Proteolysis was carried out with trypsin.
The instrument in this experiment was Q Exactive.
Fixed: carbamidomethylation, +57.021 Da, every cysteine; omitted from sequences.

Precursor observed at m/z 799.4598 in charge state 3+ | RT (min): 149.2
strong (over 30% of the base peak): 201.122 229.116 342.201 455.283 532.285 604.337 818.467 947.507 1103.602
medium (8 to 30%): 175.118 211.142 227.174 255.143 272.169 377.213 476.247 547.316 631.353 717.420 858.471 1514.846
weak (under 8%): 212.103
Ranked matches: unknown